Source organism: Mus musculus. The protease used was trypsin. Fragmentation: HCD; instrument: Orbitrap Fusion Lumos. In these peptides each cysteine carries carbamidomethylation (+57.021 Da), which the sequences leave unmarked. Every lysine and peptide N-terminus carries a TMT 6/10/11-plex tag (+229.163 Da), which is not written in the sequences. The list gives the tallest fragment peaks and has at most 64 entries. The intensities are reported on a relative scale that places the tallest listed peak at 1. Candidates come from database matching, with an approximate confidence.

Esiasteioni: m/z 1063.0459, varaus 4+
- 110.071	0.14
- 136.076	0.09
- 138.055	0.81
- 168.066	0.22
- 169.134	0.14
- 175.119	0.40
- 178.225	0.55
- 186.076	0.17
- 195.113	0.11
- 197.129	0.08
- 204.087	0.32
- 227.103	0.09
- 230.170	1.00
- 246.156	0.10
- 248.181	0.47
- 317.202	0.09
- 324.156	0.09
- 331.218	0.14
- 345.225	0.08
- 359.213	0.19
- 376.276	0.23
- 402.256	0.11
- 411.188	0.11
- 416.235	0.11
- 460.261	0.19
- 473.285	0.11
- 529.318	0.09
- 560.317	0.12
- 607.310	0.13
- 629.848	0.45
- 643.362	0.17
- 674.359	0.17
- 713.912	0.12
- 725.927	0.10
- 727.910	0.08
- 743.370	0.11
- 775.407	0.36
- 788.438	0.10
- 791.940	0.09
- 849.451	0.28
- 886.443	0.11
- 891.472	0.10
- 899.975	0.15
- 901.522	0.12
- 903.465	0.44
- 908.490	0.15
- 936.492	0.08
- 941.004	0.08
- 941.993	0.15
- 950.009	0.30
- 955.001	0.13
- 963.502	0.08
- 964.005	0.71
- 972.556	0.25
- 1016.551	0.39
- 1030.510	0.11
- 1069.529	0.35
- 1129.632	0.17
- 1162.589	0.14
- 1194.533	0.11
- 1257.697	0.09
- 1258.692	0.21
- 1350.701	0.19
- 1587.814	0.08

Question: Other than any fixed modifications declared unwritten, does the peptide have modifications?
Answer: Modifications to report: none.

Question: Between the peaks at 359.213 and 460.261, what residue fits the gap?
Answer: Delta = 101.048; match: threonine (T) (residue mass 101.048).

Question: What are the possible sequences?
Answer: ETPSCPKPVQDTQPPESPVENSEQLLQTNSGAVAR
Confidence: almost certain

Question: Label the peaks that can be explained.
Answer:
- int. PV-CO, 169.134
- y1, 175.119
- int. PP, 195.113
- int. PV, 197.129
- int. PE, 227.103
- cleaved tag, 230.170
- y2, 246.156
- int. PPE, 324.156
- a1, 331.218
- y3, 345.225
- b1, 359.213
- int. PPES, 411.188
- b2, 460.261
- y5, 473.285
- a3, 529.318
- y6, 560.317
- int. PPESPV, 607.310
- b7^2, 629.848
- y7, 674.359
- b9^2, 727.910
- y8, 775.407
- b10^2, 791.940
- b11^2, 849.451
- y9-NH3, 886.443
- b12^2, 899.975
- y9, 903.465
- b13-H2O^2, 955.001
- b13^2, 964.005
- y10, 1016.551
- y11, 1129.632
- y12, 1257.697
- b7, 1258.692
- y15, 1587.814